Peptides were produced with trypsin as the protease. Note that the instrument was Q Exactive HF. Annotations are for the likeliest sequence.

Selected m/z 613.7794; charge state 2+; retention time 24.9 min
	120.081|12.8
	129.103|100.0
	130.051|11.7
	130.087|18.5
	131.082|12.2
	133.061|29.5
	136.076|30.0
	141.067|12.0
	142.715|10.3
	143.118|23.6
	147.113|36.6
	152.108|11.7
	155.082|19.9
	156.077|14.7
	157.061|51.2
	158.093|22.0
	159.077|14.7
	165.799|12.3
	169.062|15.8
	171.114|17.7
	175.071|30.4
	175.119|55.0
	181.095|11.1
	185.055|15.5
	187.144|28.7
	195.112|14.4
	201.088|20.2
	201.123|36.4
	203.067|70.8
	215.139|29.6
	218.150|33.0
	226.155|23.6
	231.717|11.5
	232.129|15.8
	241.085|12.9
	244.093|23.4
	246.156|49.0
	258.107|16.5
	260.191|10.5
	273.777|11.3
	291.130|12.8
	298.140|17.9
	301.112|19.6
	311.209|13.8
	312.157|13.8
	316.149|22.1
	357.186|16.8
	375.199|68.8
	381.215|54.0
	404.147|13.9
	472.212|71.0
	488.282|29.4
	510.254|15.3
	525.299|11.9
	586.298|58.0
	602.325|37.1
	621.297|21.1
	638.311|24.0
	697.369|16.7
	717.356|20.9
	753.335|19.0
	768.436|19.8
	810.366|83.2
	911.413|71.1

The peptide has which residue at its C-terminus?
K = lysine.

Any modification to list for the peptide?
The answer is no.

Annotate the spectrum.
147.113 y1 +K
218.150 y2 +A
381.215 y3 +Y
510.254 y4 +E
638.311 y5 +Q
753.335 y6 +D
810.366 y7 +G
911.413 y8 +T
203.067 b2 +SD
316.149 b3 +L
129.103 y1-H2O
130.087 y1-NH3
201.123 y2-NH3
621.297 y5-NH3
185.055 b2-H2O
298.140 b3-H2O
175.071 a2
301.112 int(GDQ)
136.076 Imm-Y

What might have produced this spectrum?
SDLTGDQEYAK
Estimated confidence: secure, 99%
Lower-ranked matches: -

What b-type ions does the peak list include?
b2 and b3.

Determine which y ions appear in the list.
y1, y2, y3, y4, y5, y6, y7 and y8.

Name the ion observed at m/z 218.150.
m/z 218.150: y2, the last 2 residues (AK), charge 1+.

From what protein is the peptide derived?
Probable mannosyl-oligosaccharide alpha-1,2-mannosidase 1B (mns1B, Q4WRZ5, Aspergillus fumigatus), residues 202 to 212; it is shared, with other genes numbering 4.